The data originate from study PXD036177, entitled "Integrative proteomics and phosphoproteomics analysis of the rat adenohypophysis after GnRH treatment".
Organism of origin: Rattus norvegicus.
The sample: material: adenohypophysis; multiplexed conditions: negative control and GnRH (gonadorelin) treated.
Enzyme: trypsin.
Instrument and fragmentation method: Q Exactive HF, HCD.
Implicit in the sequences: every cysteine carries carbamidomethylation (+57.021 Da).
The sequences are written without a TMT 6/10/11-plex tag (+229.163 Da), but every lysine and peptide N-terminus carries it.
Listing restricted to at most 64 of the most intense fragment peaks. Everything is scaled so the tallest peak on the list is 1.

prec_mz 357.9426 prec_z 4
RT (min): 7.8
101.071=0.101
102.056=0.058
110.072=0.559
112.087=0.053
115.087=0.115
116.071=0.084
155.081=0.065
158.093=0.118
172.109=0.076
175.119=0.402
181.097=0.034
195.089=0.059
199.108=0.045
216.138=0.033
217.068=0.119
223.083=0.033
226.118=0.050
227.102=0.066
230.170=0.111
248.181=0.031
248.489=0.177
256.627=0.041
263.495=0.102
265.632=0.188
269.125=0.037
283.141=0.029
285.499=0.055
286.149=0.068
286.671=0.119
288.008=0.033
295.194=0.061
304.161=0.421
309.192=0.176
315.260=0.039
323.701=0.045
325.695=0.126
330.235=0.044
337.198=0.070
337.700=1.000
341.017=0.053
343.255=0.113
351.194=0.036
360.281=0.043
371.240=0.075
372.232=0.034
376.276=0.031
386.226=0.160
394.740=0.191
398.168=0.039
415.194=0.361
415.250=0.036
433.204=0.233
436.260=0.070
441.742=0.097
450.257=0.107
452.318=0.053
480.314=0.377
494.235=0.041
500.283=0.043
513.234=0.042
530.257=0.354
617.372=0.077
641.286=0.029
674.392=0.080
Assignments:
175.119 y1 +R
304.161 y2 +E
433.204 y3 +E
530.257 y4 +P
265.632 y4^2
343.255 b1 +L
480.314 b2 +H
617.372 b3 +H
309.192 b3^2
674.392 b4 +G
337.700 b4^2
386.226 b5^2 +P
450.257 b6^2 +Q
158.093 y1-NH3
286.149 y2-H2O
415.194 y3-H2O
513.234 y4-NH3
256.627 y4-H2O^2
641.286 y5-NH3
441.742 b6-NH3^2
315.260 a1
452.318 a2
155.081 int. GP
195.089 int. HG
199.108 int. PE-CO
226.118 int. PQ
227.102 int. PE
283.141 int. GPQ
101.071 Imm-Q
102.056 Imm-E
110.072 Imm-H
112.087 Imm-R-NH3
230.170 cleaved tag
First choice: LHHGPQPEER
Probability: 0.90
Organism: Rattus norvegicus
Residues whose order the peaks leave open: none